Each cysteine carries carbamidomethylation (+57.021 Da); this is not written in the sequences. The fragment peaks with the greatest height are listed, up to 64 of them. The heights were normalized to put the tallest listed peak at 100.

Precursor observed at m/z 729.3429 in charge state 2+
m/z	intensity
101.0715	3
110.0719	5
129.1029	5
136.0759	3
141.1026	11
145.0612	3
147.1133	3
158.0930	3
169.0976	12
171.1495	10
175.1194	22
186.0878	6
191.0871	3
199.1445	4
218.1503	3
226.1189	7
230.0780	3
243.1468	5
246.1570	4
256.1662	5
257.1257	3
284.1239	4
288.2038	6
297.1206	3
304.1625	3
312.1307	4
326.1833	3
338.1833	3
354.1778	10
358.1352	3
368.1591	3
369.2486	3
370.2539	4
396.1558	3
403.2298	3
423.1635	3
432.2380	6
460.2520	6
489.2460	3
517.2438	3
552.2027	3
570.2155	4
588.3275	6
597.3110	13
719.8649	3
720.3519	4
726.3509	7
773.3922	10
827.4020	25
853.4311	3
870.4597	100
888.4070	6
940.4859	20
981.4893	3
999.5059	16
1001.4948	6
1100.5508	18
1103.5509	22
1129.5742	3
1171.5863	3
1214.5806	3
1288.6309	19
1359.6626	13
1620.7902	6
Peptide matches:
1. GGN(+0.98)GATEPGQGVWAR 95%
Formula: C61H92N20O22
Theoretical neutral mass: 1456.6695 Da
Explained intensity: 39%
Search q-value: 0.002
Protein's organism: Streptomyces rimosus
Residues whose order the peaks leave open: G1-N3, P8-Q10, G11-V12
Identified fragments:
101.0715	3	immonium Q
110.0719	5	unknown
129.1029	5	unknown
136.0759	3	unknown
141.1026	11	unknown
145.0612	3	unknown
147.1133	3	unknown
158.0930	3	y1-NH3+
169.0976	12	unknown
171.1495	10	unknown
175.1194	22	y1+
186.0878	6	unknown
191.0871	3	unknown
199.1445	4	unknown
218.1503	3	unknown
226.1189	7	unknown
230.0780	3	b3+
243.1468	5	unknown
246.1570	4	y2+
256.1662	5	unknown
257.1257	3	unknown
284.1239	4	internal EPG
288.2038	6	unknown
297.1206	3	unknown
304.1625	3	unknown
312.1307	4	unknown
326.1833	3	unknown
338.1833	3	unknown
354.1778	10	unknown
358.1352	3	b5+
368.1591	3	unknown
369.2486	3	unknown
370.2539	4	unknown
396.1558	3	unknown
403.2298	3	unknown
423.1635	3	unknown
432.2380	6	y3+
460.2520	6	unknown
489.2460	3	unknown
517.2438	3	unknown
552.2027	3	unknown
570.2155	4	b7-H2O+
588.3275	6	y5+
597.3110	13	unknown
719.8649	3	unknown
720.3519	4	unknown
726.3509	7	unknown
773.3922	10	unknown
827.4020	25	unknown
853.4311	3	y8-NH3+
870.4597	100	y8+
888.4070	6	unknown
940.4859	20	unknown
981.4893	3	y9-H2O+
999.5059	16	y9+
1001.4948	6	unknown
1100.5508	18	y10+
1103.5509	22	unknown
1129.5742	3	unknown
1171.5863	3	y11+
1214.5806	3	unknown
1288.6309	19	unknown
1359.6626	13	unknown
1620.7902	6	unknown

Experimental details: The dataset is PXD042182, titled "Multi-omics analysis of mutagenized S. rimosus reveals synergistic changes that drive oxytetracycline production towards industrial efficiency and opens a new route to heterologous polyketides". The sample is from Streptomyces rimosus subsp. rimosus. Multi-omics comparison of wild-type Streptomyces rimosus with a classical-mutagenesis oxytetracycline hyperproducer, and a derivative in which the oxytetracycline cluster was deleted, grown in mannitol minimal medium. Label-free proteomes were taken during the oxytetracycline production phase (24 h) in biological triplicates. The runs here are MaxQuant peak-list partitions that each contain spectra from all samples. Sample details: material: cells. Proteolysis was carried out with trypsin. What were the spectra measured on? Q Exactive HF. Charge deconvolution was applied to those fragments whose charge was readable.